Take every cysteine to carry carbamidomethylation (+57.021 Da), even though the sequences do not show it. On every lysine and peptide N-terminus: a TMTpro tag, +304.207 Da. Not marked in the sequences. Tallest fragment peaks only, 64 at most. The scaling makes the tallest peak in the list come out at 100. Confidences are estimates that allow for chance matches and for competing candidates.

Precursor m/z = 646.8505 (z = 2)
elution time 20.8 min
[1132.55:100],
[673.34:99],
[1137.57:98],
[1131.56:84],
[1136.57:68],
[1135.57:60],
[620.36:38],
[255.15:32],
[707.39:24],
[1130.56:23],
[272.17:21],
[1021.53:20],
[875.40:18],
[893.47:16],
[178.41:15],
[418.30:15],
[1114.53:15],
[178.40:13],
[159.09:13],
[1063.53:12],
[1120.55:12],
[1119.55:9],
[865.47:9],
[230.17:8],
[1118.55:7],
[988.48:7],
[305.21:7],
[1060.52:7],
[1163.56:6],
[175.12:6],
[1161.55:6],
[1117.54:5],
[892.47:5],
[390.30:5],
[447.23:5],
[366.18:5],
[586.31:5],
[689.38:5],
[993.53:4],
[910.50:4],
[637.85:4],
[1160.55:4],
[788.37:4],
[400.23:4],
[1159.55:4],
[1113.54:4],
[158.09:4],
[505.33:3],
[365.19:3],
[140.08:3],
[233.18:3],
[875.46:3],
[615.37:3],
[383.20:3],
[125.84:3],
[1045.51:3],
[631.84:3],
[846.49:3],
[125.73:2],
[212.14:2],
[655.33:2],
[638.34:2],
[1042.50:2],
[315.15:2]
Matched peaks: y1-NH3 158.09 | imm W 159.09 | y1 175.12 | y2-NH3 255.15 | y2 272.17 | tag ion 305.21 | y3-NH3 383.20 | a1 390.30 | y3 400.23 | b1 418.30 | b2 505.33 | y4 586.31 | b3 620.36 | p-H2O++ 637.85 | p-NH3++ 638.34 | y5-H2O 655.33 | y5 673.34 | b4-H2O 689.38 | b4 707.39 | y6 788.37 | a5 865.47 | y7 875.40 | b5-H2O 875.46 | b5 893.47 | a6 993.53 | b6 1021.53
Hits:
1. LSDSWQPR (confident, 99%)
Modifications: only the fixed ones | Formula: C51[13C]7H90N14[15N]2O17 | Calculated mass: 1291.6845 Da | Matched intensity: 37% | Bond coverage: 7 of 7 | Protein match: CD109 antigen (CD109, Q6YHK3) | Species: Homo sapiens | Precursor neutral mass: 1291.686 Da

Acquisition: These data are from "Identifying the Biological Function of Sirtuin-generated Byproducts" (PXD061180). This sample is of Homo sapiens origin. Recorded for this sample: strain: HCT116; material: cell lysate; extract: soluble fraction after 48-58 °C heat gradient; multiplexed treatments: water control, O-acetyl-ADP-ribose, ADP-ribose, nicotinamide, NAD, AMP (1 mM each). Digestion enzyme: trypsin. Acquisition: HCD on Orbitrap Fusion Lumos.